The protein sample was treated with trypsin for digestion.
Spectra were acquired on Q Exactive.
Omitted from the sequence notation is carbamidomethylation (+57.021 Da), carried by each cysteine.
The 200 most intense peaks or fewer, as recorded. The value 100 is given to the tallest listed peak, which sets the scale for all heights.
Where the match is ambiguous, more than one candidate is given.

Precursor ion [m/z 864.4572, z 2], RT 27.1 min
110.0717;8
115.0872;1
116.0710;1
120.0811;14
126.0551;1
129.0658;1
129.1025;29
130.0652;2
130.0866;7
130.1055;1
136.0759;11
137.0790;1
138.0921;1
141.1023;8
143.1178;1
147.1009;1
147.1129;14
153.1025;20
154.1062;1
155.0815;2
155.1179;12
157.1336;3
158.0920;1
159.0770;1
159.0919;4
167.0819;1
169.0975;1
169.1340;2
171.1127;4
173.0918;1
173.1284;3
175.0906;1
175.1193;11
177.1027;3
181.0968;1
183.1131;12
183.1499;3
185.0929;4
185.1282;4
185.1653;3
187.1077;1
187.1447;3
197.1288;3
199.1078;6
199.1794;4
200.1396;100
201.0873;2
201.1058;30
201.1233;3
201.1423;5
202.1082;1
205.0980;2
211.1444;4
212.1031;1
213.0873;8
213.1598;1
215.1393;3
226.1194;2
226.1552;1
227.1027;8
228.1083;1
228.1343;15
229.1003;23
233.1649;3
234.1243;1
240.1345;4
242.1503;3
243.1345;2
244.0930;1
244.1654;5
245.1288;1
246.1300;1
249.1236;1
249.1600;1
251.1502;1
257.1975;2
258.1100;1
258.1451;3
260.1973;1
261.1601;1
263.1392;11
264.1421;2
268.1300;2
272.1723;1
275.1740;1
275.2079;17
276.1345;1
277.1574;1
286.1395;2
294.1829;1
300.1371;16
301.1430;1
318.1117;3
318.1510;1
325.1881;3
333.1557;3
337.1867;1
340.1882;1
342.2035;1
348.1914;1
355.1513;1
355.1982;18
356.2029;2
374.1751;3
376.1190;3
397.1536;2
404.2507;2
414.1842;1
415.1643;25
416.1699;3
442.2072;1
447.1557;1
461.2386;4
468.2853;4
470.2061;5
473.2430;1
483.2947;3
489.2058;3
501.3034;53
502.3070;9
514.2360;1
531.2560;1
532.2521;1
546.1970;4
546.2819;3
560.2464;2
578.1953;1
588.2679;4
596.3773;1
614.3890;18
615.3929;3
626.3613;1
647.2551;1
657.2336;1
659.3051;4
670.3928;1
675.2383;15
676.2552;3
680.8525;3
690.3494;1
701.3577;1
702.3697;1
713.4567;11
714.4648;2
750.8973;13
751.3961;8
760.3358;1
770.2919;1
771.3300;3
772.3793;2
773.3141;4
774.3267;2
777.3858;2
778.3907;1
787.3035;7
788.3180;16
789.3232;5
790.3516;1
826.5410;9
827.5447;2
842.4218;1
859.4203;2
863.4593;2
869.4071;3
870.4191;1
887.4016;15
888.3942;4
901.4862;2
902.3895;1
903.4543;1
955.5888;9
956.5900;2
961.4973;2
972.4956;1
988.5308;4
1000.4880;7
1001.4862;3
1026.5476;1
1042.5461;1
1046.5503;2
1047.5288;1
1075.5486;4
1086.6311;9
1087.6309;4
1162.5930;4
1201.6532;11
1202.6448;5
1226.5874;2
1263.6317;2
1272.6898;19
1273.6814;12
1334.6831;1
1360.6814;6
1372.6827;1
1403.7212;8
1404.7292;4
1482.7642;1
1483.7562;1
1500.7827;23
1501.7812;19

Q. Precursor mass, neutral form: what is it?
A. 1726.900 Da, obtained as 2 × (m/z − 1.00728).

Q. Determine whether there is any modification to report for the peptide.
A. No, nothing to report.

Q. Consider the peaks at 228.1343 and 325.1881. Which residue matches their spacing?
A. The gap comes to 97.0538. The residue that fits is proline (P), residue mass 97.0528.

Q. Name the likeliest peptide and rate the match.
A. NIPMADMEIVLPEKK
Confidence: very high, 99%

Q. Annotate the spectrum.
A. y1-H2O 129.1025, y1-NH3 130.0866, y1-H2O M+1 130.1055, y1 147.1129, internal IP-CO 183.1499, internal IV-CO 185.1653, internal PE-CO 199.1078, a2 200.1396, internal PM-CO 201.1058, internal PM-CO M+1 202.1082, internal IP 211.1444, internal IV 213.1598, internal EI-CO 215.1393, internal PE 227.1027, internal PE M+1 228.1083, b2 228.1343, internal PM 229.1003, internal EK-H2O 240.1345, internal EI 243.1345, y2-H2O 257.1975, internal EK 258.1451, y2 275.2079, internal PMA 300.1371, internal PMA M+1 301.1430, internal MAD 318.1117, b3 325.1881, internal PEK-H2O 337.1867, internal LPE 340.1882, internal EIV 342.2035, internal PEK 355.1982, internal PEK M+1 356.2029, internal MEI 374.1751, internal DME 376.1190, y3 404.2507, internal PMAD 415.1643, internal PMAD M+1 416.1699, internal ADME 447.1557, internal LPEK 468.2853, internal MEIV 473.2430, y4-H2O 483.2947, internal DMEI 489.2058, y4 501.3034, y4 M+1 502.3070, y5-H2O 596.3773, y5 614.3890, y5 M+1 615.3929, y12^2 702.3697, y6 713.4567, y6 M+1 714.4648, y13^2 750.8973, y13^2 M+1 751.3961, y7 826.5410, y7 M+1 827.5447, y8 955.5888, y8 M+1 956.5900, y9 1086.6311, y9 M+1 1087.6309, y10 1201.6532, y11 1272.6898, y12 1403.7212, y12 M+1 1404.7292, y13-H2O 1482.7642, y13-NH3 1483.7562, y13 1500.7827, y13 M+1 1501.7812

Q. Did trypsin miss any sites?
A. 1, on the C-terminal side of K14.